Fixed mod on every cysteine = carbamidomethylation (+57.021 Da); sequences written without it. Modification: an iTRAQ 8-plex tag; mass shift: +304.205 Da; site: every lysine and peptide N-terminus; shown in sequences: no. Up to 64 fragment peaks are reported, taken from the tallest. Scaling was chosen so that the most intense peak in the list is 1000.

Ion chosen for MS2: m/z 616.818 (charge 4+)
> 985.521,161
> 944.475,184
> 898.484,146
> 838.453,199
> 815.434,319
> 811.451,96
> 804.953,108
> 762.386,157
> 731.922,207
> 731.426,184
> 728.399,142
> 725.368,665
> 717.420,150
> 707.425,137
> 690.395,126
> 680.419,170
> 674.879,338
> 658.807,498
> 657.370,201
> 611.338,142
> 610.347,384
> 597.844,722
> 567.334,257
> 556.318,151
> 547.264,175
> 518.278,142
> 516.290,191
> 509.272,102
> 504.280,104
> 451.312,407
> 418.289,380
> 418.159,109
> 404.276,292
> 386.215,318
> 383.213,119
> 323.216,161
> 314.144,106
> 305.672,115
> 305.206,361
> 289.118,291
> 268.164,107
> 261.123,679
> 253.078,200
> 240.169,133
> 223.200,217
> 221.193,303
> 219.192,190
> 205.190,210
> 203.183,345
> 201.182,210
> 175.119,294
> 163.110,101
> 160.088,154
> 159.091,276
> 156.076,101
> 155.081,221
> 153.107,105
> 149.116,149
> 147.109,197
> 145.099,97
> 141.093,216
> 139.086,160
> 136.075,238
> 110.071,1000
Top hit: VYIMSHIPPGHDDCSK
Estimated confidence: 90%
Could also be: n/a
Intensity explained: 25%
Protein's organism: Penaeus vannamei
Observed mass: 2463.243 Da
Peak annotations:
mz,ion
110.071,Imm-H
658.807,y9 2+
451.312,y1
305.206,tag ion
404.276,b1
567.334,b2
136.075,Imm-Y
680.419,b3
898.484,b5
518.278,b6 2+
509.272,b6-H2O 2+
811.451,b4

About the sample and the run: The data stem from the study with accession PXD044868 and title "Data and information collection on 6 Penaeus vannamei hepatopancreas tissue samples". The origin of the sample is Penaeus vannamei. Sample conditions: material: hepatopancreas; treatment: white spot syndrome virus infection; time: 12 h post infection. enzyme=trypsin. Mass spectrometer used: Q Exactive HF.